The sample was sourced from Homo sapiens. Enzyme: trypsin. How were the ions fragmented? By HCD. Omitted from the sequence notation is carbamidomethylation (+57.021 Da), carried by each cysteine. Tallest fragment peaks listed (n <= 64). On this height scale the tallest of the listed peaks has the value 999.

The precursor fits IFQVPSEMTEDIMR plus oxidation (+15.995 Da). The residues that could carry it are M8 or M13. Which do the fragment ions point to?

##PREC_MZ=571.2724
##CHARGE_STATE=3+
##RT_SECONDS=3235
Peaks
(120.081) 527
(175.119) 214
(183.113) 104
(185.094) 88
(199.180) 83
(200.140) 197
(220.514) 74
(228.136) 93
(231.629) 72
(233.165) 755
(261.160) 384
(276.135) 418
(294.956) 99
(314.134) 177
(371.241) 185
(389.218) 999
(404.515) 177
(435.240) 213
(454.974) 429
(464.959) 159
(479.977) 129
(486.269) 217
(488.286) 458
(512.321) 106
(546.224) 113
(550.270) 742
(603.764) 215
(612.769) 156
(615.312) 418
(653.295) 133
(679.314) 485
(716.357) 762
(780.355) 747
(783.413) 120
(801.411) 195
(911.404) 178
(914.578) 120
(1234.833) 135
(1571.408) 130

The site is M13, and the peptide is written IFQVPSEMTEDIM(+15.99)R. Supporting ion data: y(4) at 550.270, y(5) at 679.314 and y(6) at 780.355. Fit: M13, not M8.

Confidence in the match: almost certain, 99%
Annotated peaks: {"b(3)": 389.218, "y(6)-CH4SO": 716.357, "a(2)": 233.165, "y(6)": 780.355, "y(4)": 550.270, "imm. F": 120.081, "y(5)": 679.314, "b(4)": 488.286, "y(5)-CH4SO": 615.312, "internal-FQ": 276.135, "b(2)": 261.160, "y(4)-CH4SO": 486.269, "y(10)-H2O++": 603.764, "y(1)": 175.119, "y(3)": 435.240, "internal-QV-CO": 200.140, "b(7)": 801.411, "y(3)-CH4SO": 371.241, "y(7)": 911.404, "internal-PSE": 314.134, "y(10)++": 612.769, "y(11)-H2O++": 653.295, "b(7)-H2O": 783.413, "internal-PSEMT": 546.224, "internal-QV": 228.136, "internal-PS": 185.094}